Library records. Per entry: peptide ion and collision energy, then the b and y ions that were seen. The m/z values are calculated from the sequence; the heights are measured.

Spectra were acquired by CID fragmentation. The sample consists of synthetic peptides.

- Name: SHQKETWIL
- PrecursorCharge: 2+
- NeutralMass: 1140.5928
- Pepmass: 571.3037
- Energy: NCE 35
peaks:
1010.505; 4% = b8
917.509; 12% = y7
897.421; 19% = b7
789.451; 5% = y6
711.342; 4% = b6
661.356; 1% = y5
610.294; 3% = b5
505.756; 100% = b8++
481.252; 3% = b4
459.258; 2% = y7++
449.214; 19% = b7++
431.265; 4% = y3
395.229; 1% = y6++
356.175; 1% = b6++
353.157; 5% = b3
245.186; 8% = y2
241.130; 1% = b4++
225.098; 14% = b2

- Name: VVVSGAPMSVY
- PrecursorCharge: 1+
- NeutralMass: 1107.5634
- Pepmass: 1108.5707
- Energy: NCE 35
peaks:
1009.502; 1% = y10
927.497; 100% = b10
910.434; 19% = y9
828.428; 24% = b9
811.365; 13% = y8
741.396; 13% = b8
724.333; 5% = y7
667.312; 5% = y6
610.356; 5% = b7
596.275; 87% = y5
513.303; 11% = b6
499.222; 1% = y4
442.266; 1% = b5
385.245; 1% = b4
368.182; 3% = y3

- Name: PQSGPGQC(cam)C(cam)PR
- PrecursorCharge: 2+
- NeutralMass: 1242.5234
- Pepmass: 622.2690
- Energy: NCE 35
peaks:
1146.478; 2% = y10
1069.419; 1% = b10
1018.419; 100% = y9
972.366; 4% = b9
931.387; 33% = y8
874.366; 32% = y7
812.336; 2% = b8
777.313; 4% = y6
720.292; 5% = y5
652.305; 5% = b7
592.233; 17% = y4
573.743; 10% = y10++
524.246; 1% = b6
509.713; 6% = y9++
467.225; 1% = b5
466.197; 3% = y8++
437.687; 6% = y7++
432.202; 8% = y3
370.172; 5% = b4
360.649; 1% = y5++
313.151; 11% = b3
272.172; 6% = y2
226.119; 21% = b2
175.119; 1% = y1

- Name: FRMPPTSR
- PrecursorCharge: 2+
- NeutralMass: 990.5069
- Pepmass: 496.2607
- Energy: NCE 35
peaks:
844.446; 3% = y7
817.403; 30% = b7
730.370; 25% = b6
688.345; 97% = y6
629.323; 4% = b5
557.304; 100% = y5
532.270; 3% = b4
460.251; 12% = y4
435.217; 73% = b3
422.727; 9% = y7++
409.205; 7% = b7++
363.199; 7% = y3
344.676; 2% = y6++
315.165; 1% = b5++
304.177; 43% = b2
279.156; 7% = y5++
262.151; 5% = y2
230.629; 1% = y4++
175.119; 23% = y1

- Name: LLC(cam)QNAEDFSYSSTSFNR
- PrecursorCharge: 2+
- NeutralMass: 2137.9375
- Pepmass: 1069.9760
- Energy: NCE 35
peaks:
1964.833; 5% = b17
1912.777; 2% = y16
1850.790; 4% = b16
1752.746; 10% = y15
1703.722; 4% = b15
1624.687; 27% = y14
1616.690; 6% = b14
1515.642; 4% = b13
1510.645; 28% = y13
1439.607; 51% = y12
1428.610; 12% = b12
1341.578; 19% = b11
1310.565; 66% = y11
1195.538; 54% = y10
1178.515; 16% = b10
1091.483; 14% = b9
1048.469; 94% = y9
1013.434; 7% = y17++
961.437; 58% = y8
956.892; 56% = y16++
944.414; 24% = b8
876.877; 4% = y15++
829.387; 9% = b7
812.847; 10% = y14++
798.374; 100% = y7
755.826; 2% = y13++
720.307; 1% = y12++
711.342; 46% = y6
700.345; 9% = b6
629.308; 8% = b5
624.310; 19% = y5
598.273; 1% = y10++
523.262; 31% = y4
515.265; 4% = b4
436.230; 7% = y3
387.206; 5% = b3